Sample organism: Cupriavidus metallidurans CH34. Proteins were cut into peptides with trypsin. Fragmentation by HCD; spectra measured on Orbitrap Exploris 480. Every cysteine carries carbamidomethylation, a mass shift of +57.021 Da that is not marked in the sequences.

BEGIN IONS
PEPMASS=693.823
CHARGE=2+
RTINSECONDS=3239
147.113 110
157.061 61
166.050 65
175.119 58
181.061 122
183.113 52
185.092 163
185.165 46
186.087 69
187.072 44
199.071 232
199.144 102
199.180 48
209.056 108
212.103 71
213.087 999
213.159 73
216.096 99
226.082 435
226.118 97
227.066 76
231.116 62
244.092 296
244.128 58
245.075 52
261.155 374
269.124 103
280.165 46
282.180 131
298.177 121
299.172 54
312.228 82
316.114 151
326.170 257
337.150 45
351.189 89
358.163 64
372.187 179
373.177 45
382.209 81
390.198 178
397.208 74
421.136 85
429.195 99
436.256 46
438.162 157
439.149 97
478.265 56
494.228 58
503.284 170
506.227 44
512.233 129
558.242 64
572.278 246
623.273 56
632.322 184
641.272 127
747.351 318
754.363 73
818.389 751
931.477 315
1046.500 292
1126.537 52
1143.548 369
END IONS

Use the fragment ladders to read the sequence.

With a charge of 2+, the precursor at m/z 693.823 amounts to 1385.631 Da as a neutral molecule.

Start at 19.018 (water plus a proton) and follow the y series from the C-terminus:
y1 147.113: +128.095 = K
y2 261.155: +114.042 = N
y3 390.198: +129.043 = E
y4 503.284: +113.086 = L/I
y5 632.322: +129.038 = E
y6 747.351: +115.029 = D
y7 818.389: +71.038 = A
y8 931.477: +113.088 = L/I
y9 1046.500: +115.023 = D
y10 1143.548: +97.048 = P
Remainder from the last y ion to MH+: 243.09 = a gap that could be D + Q, or E + N, or G + W

The steps fix [243.09]PDLADELENK, where a mass stands for residues that they leave open. Each L may be isoleucine.

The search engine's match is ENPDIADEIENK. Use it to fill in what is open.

243.09: EN, 243.086 by calculation
Total: 1385.631 Da calculated, 1385.631 Da from the precursor.

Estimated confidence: 99%
Assigned peaks: y1 +K at 147.113, y2 +N at 261.155, y3 +E at 390.198, y4 +I at 503.284, y5 +E at 632.322, y6 +D at 747.351, y7 +A at 818.389, y8 +I at 931.477, y9 +D at 1046.500, y10 +P at 1143.548, y10++ at 572.278, b2 +EN at 244.092, y2-NH3 at 244.128, y3-H2O at 372.187, b2-H2O at 226.082, b2-NH3 at 227.066, b4-H2O at 438.162, b4-NH3 at 439.149, b6-NH3 at 623.273, a2 at 216.096, int. PD-CO at 185.092, int. AD at 187.072, int. NP at 212.103, int. PD at 213.087, int. DE at 245.075, int. ADE at 316.114, int. PDI at 326.170, int. DEI at 358.163, int. PDIA at 397.208, int. IADE at 429.195, int. PDIAD at 512.233